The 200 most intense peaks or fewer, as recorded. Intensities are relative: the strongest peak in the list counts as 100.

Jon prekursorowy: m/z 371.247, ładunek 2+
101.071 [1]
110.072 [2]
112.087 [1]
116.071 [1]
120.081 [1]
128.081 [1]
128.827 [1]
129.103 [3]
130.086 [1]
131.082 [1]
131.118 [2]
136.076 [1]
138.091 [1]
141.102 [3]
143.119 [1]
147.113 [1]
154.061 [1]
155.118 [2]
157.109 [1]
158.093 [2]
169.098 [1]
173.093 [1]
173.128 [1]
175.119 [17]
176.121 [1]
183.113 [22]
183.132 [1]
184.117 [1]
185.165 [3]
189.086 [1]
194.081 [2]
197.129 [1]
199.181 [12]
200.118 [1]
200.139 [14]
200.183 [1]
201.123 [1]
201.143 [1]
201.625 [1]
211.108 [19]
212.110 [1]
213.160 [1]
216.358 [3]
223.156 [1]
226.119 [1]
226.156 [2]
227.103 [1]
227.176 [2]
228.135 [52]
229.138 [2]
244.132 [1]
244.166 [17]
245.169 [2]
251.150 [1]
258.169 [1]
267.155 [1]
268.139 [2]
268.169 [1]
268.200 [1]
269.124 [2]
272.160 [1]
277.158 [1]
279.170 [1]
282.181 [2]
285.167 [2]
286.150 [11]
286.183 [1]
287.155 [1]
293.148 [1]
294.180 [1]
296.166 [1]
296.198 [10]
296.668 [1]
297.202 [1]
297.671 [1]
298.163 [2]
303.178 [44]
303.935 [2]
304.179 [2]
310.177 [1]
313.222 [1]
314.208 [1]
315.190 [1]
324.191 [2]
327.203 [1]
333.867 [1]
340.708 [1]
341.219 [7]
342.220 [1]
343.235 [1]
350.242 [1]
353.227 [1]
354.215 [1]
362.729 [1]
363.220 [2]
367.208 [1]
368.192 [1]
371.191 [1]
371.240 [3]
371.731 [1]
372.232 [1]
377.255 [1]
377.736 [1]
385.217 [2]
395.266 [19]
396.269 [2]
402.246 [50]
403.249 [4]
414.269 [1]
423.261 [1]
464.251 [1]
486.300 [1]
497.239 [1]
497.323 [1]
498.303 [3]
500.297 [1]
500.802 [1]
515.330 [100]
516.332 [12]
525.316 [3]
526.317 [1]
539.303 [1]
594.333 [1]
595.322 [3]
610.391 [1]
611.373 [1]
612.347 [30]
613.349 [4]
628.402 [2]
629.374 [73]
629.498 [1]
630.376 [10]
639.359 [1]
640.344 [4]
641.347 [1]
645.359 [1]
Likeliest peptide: IITAVPK 0.85
Molecular formula: C35H64N8O9
Theoretical neutral mass: 740.4796 Da
Intensity explained: 7%
Cleavages seen: 6 of 6
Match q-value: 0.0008
Protein's organism: Mus musculus
Precursor neutral mass: 740.479 Da
Residues whose order the peaks leave open: none
Peak labels: 129.10: y1-H2O, 130.09: y1-NH3, 147.11: y1, 199.18: a2, 200.18: a2 13C, 226.16: y2-H2O, 227.18: b2, 244.17: y2, 245.17: y2 13C, 343.24: y3, 414.27: y4, 610.39: y6-H2O, 611.37: y6-NH3, 628.40: y6

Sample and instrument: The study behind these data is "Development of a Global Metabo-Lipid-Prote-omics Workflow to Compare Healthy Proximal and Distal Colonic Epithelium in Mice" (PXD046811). The sample under study is from Mus musculus. Sample conditions: genotype: wild type; health: healthy. The sample was digested using trypsin. Precursors were fragmented using HCD; instrument: Q Exactive HF-X.